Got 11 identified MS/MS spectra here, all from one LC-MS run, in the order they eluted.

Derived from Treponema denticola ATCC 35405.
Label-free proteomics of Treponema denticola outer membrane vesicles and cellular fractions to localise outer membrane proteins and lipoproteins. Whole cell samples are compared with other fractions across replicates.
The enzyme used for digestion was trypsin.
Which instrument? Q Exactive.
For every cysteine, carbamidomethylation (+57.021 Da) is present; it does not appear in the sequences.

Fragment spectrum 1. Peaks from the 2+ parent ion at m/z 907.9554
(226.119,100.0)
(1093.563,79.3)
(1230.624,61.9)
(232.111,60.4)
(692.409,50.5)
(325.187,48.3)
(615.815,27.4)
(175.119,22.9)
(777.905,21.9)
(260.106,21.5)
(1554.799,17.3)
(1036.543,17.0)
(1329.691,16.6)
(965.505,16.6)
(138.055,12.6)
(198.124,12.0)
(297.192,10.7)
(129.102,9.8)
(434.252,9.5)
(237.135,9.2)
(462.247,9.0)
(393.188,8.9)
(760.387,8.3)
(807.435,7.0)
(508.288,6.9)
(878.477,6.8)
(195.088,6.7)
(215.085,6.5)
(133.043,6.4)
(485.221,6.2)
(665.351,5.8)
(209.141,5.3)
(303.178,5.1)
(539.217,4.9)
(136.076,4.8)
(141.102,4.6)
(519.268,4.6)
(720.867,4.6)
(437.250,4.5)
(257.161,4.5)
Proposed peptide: CVPQVHGASADAIAYVR as its M+1 isotope
Estimated probability: 99%
Peak labels: 133.043 is a1, 136.076 is imm Y, 175.119 is y1, 195.088 is int. HG, 198.124 is int. PQ-CO, 209.141 is int. VH-CO, 226.119 is int. PQ, 232.111 is a2, 237.135 is int. VH, 257.161 is y2-NH3, 260.106 is b2, 325.187 is int. VPQ, 437.250 is y3, 462.247 is int. PQVH, 485.221 is b4, 508.288 is y4, 519.268 is int. PQVHG, 615.815 is y12(2+), 665.351 is y13(2+), 692.409 is y6, 720.867 is y14-NH3(2+), 777.905 is y15(2+), 807.435 is y7, 878.477 is y8, 965.505 is y9, 1036.543 is y10, 1093.563 is y11, 1230.624 is y12, 1329.691 is y13, 1554.799 is y15

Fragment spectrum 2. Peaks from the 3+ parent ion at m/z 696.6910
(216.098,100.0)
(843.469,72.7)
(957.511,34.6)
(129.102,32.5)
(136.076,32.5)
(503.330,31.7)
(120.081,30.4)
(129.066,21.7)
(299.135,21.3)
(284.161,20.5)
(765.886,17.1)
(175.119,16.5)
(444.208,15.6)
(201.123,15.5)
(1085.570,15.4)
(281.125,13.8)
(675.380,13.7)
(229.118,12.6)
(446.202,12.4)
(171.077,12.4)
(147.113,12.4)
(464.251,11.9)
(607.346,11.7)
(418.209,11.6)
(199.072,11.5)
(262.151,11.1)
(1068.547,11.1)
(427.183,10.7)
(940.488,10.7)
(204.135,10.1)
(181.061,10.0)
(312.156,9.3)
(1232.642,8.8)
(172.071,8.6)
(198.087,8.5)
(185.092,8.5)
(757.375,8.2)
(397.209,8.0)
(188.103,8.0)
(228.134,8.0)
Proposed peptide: TNIDLPSNFQNPAGDKISR as its M+1 isotope
Estimated probability: 99%
Peak labels: 120.081 is imm F, 129.066 is int. AG, 175.119 is y1, 185.092 is int. PS, 188.103 is a2, 198.087 is b2-H2O, 199.072 is b2-NH3, 201.123 is int. IS, 216.098 is b2, 228.134 is int. NI, 229.118 is int. ID, 262.151 is y2, 281.125 is int. PSN-H2O, 299.135 is int. PSN, 312.156 is b3-NH3, 427.183 is b4-NH3, 444.208 is b4, 446.202 is int. PSNF, 503.330 is y4, 675.380 is y6, 757.375 is y14-NH3(2+), 765.886 is y14(2+), 843.469 is y8, 940.488 is y9-NH3, 957.511 is y9, 1068.547 is y10-NH3, 1085.570 is y10, 1232.642 is y11

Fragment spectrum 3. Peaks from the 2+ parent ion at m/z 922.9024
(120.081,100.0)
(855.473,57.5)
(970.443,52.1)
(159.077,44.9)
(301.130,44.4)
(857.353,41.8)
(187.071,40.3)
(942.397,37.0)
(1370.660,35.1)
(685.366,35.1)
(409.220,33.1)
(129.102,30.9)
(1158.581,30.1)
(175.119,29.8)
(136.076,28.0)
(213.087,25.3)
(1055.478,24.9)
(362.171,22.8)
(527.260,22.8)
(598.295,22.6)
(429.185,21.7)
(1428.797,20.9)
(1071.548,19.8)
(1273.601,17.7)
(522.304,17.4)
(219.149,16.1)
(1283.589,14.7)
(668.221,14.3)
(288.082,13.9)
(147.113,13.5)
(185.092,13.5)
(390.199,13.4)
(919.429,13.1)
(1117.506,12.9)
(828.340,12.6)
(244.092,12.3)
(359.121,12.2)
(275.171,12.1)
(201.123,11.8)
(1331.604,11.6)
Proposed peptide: DAGDDPDSTDGIYIYAR as its M+1 isotope
Estimated probability: 99%
Peak labels: 136.076 is imm Y, 159.077 is a2, 175.119 is y1, 185.092 is int. DP-CO, 187.071 is b2, 213.087 is int. DP, 244.092 is b3, 288.082 is int. GDD, 359.121 is b4, 409.220 is y3, 522.304 is y4, 668.221 is b7-H2O, 685.366 is y5, 855.473 is y7, 1071.548 is y9, 1158.581 is y10, 1273.601 is y11, 1370.660 is y12

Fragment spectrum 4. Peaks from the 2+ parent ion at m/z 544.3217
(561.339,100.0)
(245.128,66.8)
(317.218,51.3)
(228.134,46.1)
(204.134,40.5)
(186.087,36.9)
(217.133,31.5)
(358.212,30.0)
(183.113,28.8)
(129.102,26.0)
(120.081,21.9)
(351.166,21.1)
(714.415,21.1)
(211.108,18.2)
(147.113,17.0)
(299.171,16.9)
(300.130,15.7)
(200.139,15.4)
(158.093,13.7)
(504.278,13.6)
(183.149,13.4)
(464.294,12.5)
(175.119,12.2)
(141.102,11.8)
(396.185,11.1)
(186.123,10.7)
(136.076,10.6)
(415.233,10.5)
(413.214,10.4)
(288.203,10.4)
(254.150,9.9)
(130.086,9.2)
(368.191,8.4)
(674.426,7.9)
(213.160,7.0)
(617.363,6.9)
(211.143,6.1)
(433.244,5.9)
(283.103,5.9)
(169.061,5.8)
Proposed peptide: INANIPFLGK as its M+1 isotope
Estimated probability: 99%
Peak labels: 120.081 is imm F, 129.102 is y1-H2O, 130.086 is y1-NH3, 147.113 is y1, 158.093 is int. NA-CO, 183.149 is int. IP-CO, 186.087 is int. NA, 186.123 is y2-H2O, 200.139 is a2, 204.134 is y2, 211.108 is b2-NH3, 211.143 is int. IP, 217.133 is int. PF-CO, 228.134 is b2, 245.128 is int. PF, 299.171 is b3, 300.130 is int. NAN, 317.218 is y3, 358.212 is int. IPF, 396.185 is b4-NH3, 413.214 is b4, 415.233 is int. PFLG, 561.339 is y5, 674.426 is y6

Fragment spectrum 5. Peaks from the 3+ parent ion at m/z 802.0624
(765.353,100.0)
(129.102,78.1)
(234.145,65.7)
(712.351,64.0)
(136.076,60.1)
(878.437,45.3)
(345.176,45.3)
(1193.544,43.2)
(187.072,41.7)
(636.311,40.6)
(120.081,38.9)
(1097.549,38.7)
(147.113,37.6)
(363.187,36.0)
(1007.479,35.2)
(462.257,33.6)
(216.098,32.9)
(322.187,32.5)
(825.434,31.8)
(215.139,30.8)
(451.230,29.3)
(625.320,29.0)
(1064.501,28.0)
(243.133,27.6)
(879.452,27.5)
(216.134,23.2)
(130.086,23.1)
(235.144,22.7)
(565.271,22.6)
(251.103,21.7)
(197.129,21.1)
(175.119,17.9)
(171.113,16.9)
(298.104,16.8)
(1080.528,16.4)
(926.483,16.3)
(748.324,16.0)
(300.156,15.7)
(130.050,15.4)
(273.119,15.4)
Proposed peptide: IAHENAELEGELGNTLSYVESK as its M+1 isotope
Estimated probability: 99%
Peak labels: 129.102 is y1-H2O, 130.086 is y1-NH3, 136.076 is imm Y, 147.113 is y1, 171.113 is int. LG, 187.072 is int. EG, 197.129 is int. TL-H2O, 215.139 is int. TL, 216.098 is int. NT, 216.134 is y2-H2O, 234.145 is y2, 243.133 is int. EL, 251.103 is int. SY, 273.119 is int. GNT, 300.156 is int. LEG, 322.187 is b3, 345.176 is y3-H2O, 363.187 is y3, 451.230 is b4, 462.257 is y4, 565.271 is b5, 625.320 is y5, 636.311 is b6, 712.351 is y6, 748.324 is b7-NH3, 765.353 is b7, 825.434 is y7, 878.437 is b8, 926.483 is y8, 1007.479 is b9, 1064.501 is b10, 1080.528 is y10-NH3, 1097.549 is y10, 1193.544 is b11

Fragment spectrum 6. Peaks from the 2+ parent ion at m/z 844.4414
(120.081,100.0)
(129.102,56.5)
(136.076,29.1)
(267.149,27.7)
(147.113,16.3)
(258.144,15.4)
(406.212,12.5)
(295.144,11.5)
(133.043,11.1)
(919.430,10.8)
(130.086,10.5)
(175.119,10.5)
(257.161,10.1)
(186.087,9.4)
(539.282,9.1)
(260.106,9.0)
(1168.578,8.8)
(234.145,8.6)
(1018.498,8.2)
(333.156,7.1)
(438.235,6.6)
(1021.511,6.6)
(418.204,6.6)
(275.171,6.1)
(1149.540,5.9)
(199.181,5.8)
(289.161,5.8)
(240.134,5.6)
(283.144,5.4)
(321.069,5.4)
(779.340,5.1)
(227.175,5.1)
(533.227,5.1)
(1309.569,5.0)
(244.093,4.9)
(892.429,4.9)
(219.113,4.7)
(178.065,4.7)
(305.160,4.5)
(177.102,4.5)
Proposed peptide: KLGAGFFGGEGFIMQK as its M+1 isotope
Estimated probability: 90%
Peak labels: 120.081 is imm F, 129.102 is y1-H2O, 130.086 is y1-NH3, 147.113 is y1, 186.087 is int. GAG, 244.093 is int. GGE, 257.161 is y2-H2O, 258.144 is y2-NH3, 275.171 is y2, 333.156 is int. GAGF, 406.212 is y3, 892.429 is y8-NH3, 1021.511 is b11, 1168.578 is b12

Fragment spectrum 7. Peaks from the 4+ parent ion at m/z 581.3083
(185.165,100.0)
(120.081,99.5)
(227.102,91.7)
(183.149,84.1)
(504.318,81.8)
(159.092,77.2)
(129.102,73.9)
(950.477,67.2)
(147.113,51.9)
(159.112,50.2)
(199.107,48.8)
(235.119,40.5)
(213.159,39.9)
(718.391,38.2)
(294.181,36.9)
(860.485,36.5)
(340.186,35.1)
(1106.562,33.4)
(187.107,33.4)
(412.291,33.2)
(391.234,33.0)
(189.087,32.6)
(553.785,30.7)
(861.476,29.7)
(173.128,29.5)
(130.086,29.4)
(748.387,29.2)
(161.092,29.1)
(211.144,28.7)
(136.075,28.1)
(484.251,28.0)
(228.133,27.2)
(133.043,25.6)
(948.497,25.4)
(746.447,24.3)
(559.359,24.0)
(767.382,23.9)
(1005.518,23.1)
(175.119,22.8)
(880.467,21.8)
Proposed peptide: KAIVFTCANPIPEIWPHEAK as its M+1 isotope
Estimated probability: 90%
Peak labels: 120.081 is imm F, 129.102 is y1-H2O, 130.086 is y1-NH3, 133.043 is imm C(cam), 147.113 is y1, 159.092 is imm W, 340.186 is int. IPE, 412.291 is b4, 484.251 is y4, 553.785 is y9(2+), 559.359 is b5, 767.382 is y6, 880.467 is y7, 1005.518 is b9, 1106.562 is y9

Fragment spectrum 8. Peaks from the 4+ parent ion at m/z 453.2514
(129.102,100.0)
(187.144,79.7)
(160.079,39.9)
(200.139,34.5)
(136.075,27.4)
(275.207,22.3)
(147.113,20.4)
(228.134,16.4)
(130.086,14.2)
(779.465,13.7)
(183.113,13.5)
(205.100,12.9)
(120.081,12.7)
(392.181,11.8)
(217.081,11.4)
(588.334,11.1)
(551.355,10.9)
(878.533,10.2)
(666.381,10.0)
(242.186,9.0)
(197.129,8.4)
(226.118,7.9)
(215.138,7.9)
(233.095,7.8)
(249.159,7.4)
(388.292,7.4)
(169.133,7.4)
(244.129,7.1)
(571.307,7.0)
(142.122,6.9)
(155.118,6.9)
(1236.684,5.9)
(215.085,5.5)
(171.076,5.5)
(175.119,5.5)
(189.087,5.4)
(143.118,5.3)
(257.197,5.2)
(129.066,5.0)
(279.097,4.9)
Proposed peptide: MTINIDDKVLDYLKK as its M+1 isotope
Estimated probability: 99%
Peak labels: 129.102 is y1-H2O, 130.086 is y1-NH3, 136.075 is imm Y, 147.113 is y1, 205.100 is a2, 215.085 is b2-H2O, 233.095 is b2, 257.197 is y2-H2O, 275.207 is y2, 388.292 is y3, 392.181 is int. LDY, 551.355 is y4, 666.381 is y5, 779.465 is y6, 878.533 is y7, 1236.684 is y10

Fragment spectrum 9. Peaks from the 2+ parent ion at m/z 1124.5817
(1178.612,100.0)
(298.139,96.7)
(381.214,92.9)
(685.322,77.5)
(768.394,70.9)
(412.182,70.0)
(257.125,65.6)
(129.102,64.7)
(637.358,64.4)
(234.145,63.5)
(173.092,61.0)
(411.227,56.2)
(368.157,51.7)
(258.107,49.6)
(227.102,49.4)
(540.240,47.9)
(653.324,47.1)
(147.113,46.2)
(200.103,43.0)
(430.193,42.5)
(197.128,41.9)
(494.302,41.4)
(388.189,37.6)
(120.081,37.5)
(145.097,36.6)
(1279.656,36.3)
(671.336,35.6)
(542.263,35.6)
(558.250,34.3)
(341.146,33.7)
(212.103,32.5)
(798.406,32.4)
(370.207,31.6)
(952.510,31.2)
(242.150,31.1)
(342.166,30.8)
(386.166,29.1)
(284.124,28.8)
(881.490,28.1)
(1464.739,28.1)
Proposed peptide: TAEGAQLLNATPEALME[Methyl]IFSK
Estimated probability: 90%
Peak labels: 120.081 is imm F, 129.102 is y1-H2O, 145.097 is a2, 147.113 is y1, 173.092 is b2, 200.103 is int. AQ, 227.102 is int. PE, 234.145 is y2, 242.150 is int. QL, 257.125 is int. GAQ, 258.107 is int. AEG, 284.124 is b3-H2O, 298.139 is int. PEA, 341.146 is b4-H2O, 370.207 is int. GAQL, 381.214 is y3, 386.166 is int. EGAQ, 388.189 is int. LME[Methyl], 411.227 is int. PEAL, 412.182 is b5-H2O, 430.193 is b5, 494.302 is y4, 540.240 is b6-H2O, 542.263 is int. PEALM, 558.250 is b6, 637.358 is y5, 653.324 is b7-H2O, 671.336 is b7, 685.322 is int. PEALME[Methyl], 768.394 is y6, 952.510 is y8, 1178.612 is y10, 1279.656 is y11, 1464.739 is y13

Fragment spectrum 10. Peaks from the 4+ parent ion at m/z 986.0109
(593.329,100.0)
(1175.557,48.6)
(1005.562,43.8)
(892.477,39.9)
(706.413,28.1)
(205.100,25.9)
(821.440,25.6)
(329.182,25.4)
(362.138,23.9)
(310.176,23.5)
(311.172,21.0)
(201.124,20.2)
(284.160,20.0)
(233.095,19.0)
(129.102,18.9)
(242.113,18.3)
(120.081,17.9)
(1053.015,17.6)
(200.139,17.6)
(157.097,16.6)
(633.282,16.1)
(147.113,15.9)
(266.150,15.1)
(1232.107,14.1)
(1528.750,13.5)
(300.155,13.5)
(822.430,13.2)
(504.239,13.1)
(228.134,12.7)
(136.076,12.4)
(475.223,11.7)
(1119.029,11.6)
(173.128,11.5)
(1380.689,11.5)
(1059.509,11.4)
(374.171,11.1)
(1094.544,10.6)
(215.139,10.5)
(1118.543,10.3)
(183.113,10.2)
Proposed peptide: TMELASNENKKPFEIVSEGMNIVTASILADIPSVYK as its M+2 isotope
Estimated probability: 90%
Peak labels: 120.081 is imm F, 129.102 is y1-H2O, 136.076 is imm Y, 147.113 is y1, 173.128 is int. VT-CO, 183.113 is int. VT-H2O, 200.139 is int. NI-CO, 201.124 is int. VT, 205.100 is a2, 228.134 is int. NI, 233.095 is b2, 266.150 is int. PSV-H2O, 284.160 is int. PSV, 300.155 is int. LAD, 310.176 is y2, 362.138 is b3, 374.171 is int. MEL, 475.223 is b4, 593.329 is y5, 706.413 is y6, 821.440 is y7, 892.477 is y8, 1005.562 is y9, 1053.015 is b19(2+), 1118.543 is b20(2+), 1175.557 is b21(2+), 1232.107 is b22(2+)

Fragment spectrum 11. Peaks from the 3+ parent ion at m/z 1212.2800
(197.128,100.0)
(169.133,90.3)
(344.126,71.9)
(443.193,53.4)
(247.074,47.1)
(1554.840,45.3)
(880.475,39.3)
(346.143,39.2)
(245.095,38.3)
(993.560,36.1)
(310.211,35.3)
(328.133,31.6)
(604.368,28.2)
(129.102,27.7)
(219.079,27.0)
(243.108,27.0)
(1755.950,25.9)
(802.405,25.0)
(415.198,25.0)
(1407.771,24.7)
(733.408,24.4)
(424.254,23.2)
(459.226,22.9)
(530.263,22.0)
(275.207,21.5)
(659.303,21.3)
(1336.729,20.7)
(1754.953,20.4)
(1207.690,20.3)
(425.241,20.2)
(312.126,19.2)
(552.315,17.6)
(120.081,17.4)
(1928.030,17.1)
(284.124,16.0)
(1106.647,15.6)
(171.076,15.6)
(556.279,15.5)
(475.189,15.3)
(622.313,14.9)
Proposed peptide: DMPVINQSYPM[Oxidation]TLAETASIFAETILFESEIKK as its M+2 isotope
Estimated probability: 85%
Other candidates: something else (confidence 15%)
Peak labels: 120.081 is imm F, 129.102 is y1-H2O, 169.133 is int. PV-CO, 197.128 is int. PV, 219.079 is a2, 243.108 is int. NQ, 245.095 is int. PM[Oxidation], 247.074 is b2, 275.207 is y2, 310.211 is int. PVI, 328.133 is int. PM[Oxidation]T-H2O, 344.126 is b3, 346.143 is int. PM[Oxidation]T, 415.198 is a4, 424.254 is int. PVIN, 443.193 is b4, 459.226 is int. PM[Oxidation]TL, 530.263 is int. PM[Oxidation]TLA, 552.315 is int. PVINQ, 556.279 is b5, 604.368 is y5, 659.303 is int. PM[Oxidation]TLAE, 733.408 is y6, 880.475 is y7, 993.560 is y8, 1106.647 is y9, 1207.690 is y10, 1336.729 is y11, 1407.771 is y12, 1554.840 is y13, 1754.953 is y15, 1755.950 is y15 M+1